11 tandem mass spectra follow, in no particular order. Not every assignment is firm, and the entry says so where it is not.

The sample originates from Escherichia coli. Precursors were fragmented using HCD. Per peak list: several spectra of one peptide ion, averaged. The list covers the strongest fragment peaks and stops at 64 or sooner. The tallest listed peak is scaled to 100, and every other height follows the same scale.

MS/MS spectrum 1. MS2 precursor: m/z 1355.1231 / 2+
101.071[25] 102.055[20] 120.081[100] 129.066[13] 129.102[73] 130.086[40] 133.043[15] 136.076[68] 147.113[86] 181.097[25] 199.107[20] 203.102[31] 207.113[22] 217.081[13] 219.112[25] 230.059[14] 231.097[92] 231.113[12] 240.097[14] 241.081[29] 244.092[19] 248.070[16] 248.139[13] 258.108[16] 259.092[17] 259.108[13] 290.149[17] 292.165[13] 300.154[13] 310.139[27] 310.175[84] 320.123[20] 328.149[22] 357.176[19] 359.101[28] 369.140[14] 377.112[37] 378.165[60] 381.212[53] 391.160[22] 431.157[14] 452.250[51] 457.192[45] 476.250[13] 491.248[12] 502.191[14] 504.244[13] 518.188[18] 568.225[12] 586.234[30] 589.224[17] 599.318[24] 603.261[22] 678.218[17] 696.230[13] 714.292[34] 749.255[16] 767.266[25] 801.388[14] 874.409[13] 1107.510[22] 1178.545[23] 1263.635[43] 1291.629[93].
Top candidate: TEFLFM(ox)DR(ac)DALPTEEEQFAAYK
Match confidence: very likely
Fragment ions:
101.071,immonium Q
102.055,immonium E
120.081,immonium F
129.102,y1-H2O
130.086,y1-NH3
136.076,immonium Y
147.113,y1
203.102,a2
231.097,b2
290.149,FAA internal
292.165,y2-H2O
300.154,DAL internal
310.139,PTE-H2O internal
310.175,y2
328.149,PTE internal
378.165,b3
381.212,y3
452.250,y4
457.192,PTEE internal
491.248,b4
586.234,PTEEE internal
599.318,y5
714.292,PTEEEQ internal

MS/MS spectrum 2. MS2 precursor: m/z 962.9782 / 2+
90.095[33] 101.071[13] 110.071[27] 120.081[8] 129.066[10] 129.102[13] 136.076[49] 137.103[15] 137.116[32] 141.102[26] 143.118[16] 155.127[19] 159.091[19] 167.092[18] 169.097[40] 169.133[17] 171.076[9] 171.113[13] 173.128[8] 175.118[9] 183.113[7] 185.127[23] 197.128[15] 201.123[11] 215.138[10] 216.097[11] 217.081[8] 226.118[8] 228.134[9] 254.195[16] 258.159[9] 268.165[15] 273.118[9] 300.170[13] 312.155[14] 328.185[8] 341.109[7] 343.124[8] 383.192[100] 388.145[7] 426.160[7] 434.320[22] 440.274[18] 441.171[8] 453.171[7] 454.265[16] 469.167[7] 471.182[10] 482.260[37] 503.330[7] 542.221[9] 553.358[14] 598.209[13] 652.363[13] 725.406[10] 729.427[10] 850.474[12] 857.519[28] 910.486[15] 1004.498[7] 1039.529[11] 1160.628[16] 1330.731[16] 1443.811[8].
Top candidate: VTDGSGAAVQEGQGDLWVK(+8)
Match confidence: very likely
Fragment ions:
101.071,immonium Q
137.116,y1-H2O
155.127,y1
159.091,immonium W
173.128,a2
183.113,b2-H2O
201.123,b2
254.195,y2
440.274,y3
553.358,y4
725.406,y6
910.486,y8
1039.529,y9

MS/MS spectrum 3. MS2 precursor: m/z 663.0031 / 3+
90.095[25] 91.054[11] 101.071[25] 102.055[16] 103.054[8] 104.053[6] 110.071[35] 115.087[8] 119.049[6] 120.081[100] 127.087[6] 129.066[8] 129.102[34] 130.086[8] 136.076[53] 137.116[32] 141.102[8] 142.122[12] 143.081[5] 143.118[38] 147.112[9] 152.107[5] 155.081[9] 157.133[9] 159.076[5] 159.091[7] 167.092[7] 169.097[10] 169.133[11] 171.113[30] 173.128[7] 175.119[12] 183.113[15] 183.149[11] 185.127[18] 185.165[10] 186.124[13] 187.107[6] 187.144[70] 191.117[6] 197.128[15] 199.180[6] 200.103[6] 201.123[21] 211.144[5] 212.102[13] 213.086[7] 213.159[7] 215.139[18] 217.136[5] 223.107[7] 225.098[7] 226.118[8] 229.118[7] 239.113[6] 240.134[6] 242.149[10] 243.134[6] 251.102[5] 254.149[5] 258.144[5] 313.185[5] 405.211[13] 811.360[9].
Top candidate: VAFAGLKFQDVGSFDYGR(+10)
Match confidence: very likely
Fragment ions:
101.071,immonium Q
120.081,immonium F
136.076,immonium Y
143.118,a2
171.113,b2
185.127,y1
242.149,y2
405.211,y3
811.360,y7

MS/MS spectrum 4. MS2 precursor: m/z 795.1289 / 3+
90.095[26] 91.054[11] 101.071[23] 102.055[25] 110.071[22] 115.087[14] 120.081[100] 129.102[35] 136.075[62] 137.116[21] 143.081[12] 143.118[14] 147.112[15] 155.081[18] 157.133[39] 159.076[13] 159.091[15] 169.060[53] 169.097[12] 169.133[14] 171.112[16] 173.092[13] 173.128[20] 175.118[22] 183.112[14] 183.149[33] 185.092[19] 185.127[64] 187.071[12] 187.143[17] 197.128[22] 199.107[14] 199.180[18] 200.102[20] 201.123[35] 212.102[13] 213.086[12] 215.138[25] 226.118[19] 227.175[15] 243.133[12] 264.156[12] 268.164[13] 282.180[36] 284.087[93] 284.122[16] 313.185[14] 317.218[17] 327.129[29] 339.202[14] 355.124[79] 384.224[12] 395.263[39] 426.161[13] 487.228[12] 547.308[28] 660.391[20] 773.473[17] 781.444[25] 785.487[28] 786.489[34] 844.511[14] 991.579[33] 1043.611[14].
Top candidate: ALLTAPELLLLDEPLASLDIPR(+10)
Match confidence: very likely
Fragment ions:
102.055,immonium E
157.133,a2
185.127,b2
282.180,y2
395.263,y3
781.444,y7
991.579,y9

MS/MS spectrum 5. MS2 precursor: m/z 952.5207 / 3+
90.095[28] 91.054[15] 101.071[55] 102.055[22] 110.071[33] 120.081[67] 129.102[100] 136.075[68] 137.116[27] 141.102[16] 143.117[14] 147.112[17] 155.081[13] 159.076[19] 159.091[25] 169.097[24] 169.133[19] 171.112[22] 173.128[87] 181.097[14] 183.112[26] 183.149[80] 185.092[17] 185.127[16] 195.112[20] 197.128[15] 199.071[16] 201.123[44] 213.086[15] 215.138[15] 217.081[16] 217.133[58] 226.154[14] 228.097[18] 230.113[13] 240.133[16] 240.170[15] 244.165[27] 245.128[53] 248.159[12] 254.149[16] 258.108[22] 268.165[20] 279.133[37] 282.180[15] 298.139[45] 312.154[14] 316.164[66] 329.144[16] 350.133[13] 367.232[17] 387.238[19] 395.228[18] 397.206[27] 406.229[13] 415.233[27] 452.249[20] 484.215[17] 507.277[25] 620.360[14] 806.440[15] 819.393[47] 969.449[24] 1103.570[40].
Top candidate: SLQEA(me3)VM(ox)EEIIKPILPAEWLTSATK
Match confidence: very likely
Fragment ions:
101.071,immonium Q
102.055,immonium E
129.102,y1-H2O
147.112,y1
159.091,immonium W
173.128,a2
183.112,b2-H2O
201.123,b2
248.159,y2
282.180,LPA internal
298.139,PAE internal
312.154,b3-NH3
406.229,y4
484.215,PAEW internal
507.277,y5
620.360,y6
806.440,y7
1103.570,y10

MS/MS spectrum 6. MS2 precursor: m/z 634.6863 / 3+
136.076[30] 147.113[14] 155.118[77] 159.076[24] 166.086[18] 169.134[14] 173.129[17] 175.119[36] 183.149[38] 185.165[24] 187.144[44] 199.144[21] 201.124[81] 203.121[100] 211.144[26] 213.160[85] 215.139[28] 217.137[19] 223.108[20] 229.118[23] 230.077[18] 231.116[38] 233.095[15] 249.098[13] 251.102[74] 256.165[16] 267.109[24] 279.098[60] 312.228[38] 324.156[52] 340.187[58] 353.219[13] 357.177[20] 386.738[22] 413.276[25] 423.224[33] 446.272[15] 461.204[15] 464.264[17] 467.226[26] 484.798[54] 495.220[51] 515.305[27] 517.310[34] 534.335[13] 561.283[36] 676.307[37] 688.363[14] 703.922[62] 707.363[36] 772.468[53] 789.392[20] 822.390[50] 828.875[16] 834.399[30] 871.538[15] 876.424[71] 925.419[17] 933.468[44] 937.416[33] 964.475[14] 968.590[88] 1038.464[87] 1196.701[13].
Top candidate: DLEHPIEVPVGK(pam)ATLGR
Match confidence: very likely
Fragment ions:
175.119,y1
201.124,a2
229.118,b2
446.272,y4
467.226,a4
495.220,b4
517.310,y5
834.399,b7
933.468,b8

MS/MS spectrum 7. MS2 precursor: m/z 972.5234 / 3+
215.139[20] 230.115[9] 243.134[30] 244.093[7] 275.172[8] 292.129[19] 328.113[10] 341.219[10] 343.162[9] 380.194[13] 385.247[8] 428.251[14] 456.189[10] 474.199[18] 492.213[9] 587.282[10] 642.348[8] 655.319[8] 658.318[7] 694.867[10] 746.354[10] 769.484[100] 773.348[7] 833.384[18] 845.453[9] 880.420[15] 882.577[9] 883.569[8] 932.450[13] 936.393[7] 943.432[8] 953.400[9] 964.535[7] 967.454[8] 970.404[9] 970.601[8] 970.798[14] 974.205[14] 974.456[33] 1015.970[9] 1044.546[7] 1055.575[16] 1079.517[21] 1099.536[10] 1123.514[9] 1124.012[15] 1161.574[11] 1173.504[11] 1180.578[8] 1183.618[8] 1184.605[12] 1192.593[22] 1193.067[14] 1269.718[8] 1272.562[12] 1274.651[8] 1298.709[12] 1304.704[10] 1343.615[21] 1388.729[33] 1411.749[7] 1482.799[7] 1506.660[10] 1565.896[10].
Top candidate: ITPGMLM(ox)ASLRLNIPVIFVSGGPMEAGK
Match confidence: toss-up
Alternative assignments: ITPGM(ox)LMASLRLNIPVIFVSGGPMEAGK (long shot)
Fragment ions, taking the likeliest candidate:
215.139,b2
275.172,y3
341.219,LNI internal
642.348,b12-NH3(2+)
694.867,y14(2+)
746.354,y8
833.384,y9
932.450,y10
1079.517,y11
1192.593,y12
1274.651,y13-NH3
1388.729,y14

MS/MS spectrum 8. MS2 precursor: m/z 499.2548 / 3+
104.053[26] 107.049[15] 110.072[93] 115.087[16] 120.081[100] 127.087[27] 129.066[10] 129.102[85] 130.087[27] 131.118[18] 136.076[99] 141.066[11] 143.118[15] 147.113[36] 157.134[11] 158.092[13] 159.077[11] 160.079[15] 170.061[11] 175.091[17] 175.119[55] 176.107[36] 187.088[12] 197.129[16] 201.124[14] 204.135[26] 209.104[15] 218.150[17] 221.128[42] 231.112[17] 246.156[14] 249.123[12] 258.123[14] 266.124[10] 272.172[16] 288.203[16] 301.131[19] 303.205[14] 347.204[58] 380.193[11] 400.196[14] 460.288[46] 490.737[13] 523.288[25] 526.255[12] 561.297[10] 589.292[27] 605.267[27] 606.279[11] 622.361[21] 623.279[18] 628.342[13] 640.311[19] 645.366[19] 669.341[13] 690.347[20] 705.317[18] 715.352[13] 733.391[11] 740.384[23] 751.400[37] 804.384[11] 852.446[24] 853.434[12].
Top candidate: EIHQDLN(deam)GQLTAR
Match confidence: near certain
Fragment ions:
110.072,immonium H
158.092,y1-NH3
175.119,y1
246.156,y2
347.204,y3
380.193,b3
460.288,y4
605.267,b5-H2O
606.279,b5-H2O isotope
623.279,b5
628.342,y6-NH3
645.366,y6

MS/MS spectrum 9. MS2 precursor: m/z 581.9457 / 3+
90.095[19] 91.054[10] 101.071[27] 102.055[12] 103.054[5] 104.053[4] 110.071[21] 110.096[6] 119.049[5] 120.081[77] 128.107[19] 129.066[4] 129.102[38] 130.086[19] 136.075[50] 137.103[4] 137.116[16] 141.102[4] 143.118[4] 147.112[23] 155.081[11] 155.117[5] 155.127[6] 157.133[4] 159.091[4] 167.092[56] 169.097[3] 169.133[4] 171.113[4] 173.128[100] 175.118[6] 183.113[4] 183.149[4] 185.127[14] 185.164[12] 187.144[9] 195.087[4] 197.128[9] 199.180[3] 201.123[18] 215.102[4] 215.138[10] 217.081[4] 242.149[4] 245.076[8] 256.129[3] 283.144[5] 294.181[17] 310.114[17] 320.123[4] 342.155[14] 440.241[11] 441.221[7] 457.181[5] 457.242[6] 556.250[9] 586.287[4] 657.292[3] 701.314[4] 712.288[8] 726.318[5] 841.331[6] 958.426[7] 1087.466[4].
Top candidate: TVVFH(cam)DTSVDEYFK
Match confidence: likely
Alternative assignments: TVVFHD(cam)TSVDEYFK (long shot)
Fragment ions, taking the likeliest candidate:
102.055,immonium E
110.071,immonium H
120.081,immonium F
129.102,y1-H2O
130.086,y1-NH3
136.075,immonium Y
147.112,y1
173.128,a2
183.113,b2-H2O
201.123,b2
215.102,VD internal
217.081,DT internal
245.076,DE internal
294.181,y2
310.114,H(cam)D internal
342.155,y5-H2O(2+)
441.221,VFH(cam) internal
457.181,FH(cam)D internal
457.242,y3
556.250,VFH(cam)D internal
586.287,y4
701.314,y5

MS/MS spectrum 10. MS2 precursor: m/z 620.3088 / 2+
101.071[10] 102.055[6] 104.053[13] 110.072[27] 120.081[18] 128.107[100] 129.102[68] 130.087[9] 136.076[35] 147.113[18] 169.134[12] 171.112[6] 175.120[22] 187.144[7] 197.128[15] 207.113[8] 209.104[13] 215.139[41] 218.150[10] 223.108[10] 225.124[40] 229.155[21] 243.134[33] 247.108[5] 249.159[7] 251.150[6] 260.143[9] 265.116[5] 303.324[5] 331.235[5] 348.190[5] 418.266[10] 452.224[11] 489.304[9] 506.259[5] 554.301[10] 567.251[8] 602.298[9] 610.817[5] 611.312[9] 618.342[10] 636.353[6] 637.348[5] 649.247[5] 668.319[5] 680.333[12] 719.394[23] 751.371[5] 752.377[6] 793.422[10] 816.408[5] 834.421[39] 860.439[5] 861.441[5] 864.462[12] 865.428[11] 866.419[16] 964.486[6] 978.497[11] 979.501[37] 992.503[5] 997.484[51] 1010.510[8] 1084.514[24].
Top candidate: (ac)-LSYDTEASIAK
Match confidence: near certain
Fragment ions:
102.055,immonium E
128.107,a1
129.102,y1-H2O
130.087,y1-NH3
136.076,immonium Y
147.113,y1
215.139,a2
218.150,y2
225.124,b2-H2O
243.134,b2
331.235,y3
418.266,y4
489.304,y5
618.342,y6
719.394,y7
816.408,y8-H2O
834.421,y8
997.484,y9
1084.514,y10

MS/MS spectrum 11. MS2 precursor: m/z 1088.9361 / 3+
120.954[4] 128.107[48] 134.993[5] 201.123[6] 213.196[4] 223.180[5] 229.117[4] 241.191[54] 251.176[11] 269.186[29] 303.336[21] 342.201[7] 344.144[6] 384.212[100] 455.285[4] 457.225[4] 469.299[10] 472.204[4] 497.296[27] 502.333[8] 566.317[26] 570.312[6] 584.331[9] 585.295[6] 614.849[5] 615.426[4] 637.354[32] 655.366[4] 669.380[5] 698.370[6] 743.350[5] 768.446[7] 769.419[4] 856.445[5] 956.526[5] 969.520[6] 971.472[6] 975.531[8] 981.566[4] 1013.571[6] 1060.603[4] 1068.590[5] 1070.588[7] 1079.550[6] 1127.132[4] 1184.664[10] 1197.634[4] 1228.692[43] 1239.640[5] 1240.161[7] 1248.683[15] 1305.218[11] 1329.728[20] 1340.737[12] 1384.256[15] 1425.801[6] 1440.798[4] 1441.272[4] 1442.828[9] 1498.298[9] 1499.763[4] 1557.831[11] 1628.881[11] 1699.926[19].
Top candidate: (carb)-IIDLSAIQDEVILVAADLTPSETAQLNLKK
Match confidence: near certain
Fragment ions:
342.201,IDL internal
344.144,DEV internal
455.285,EVIL internal
457.225,DEVI internal
472.204,QDEV internal
502.333,y4
566.317,y10(2+)
614.849,y11(2+)
615.426,y5
956.526,y18(2+)
1127.132,y21(2+)
1184.664,y22(2+)
1228.692,y11
1239.640,y23-H2O(2+)
1240.161,y23-NH3(2+)
1248.683,y23(2+)
1305.218,y24(2+)
1329.728,y12
1340.737,y25(2+)
1384.256,y26(2+)
1425.801,y13-NH3
1440.798,y27(2+)
1442.828,y13
1498.298,y28(2+)
1557.831,y14
1628.881,y15
1699.926,y16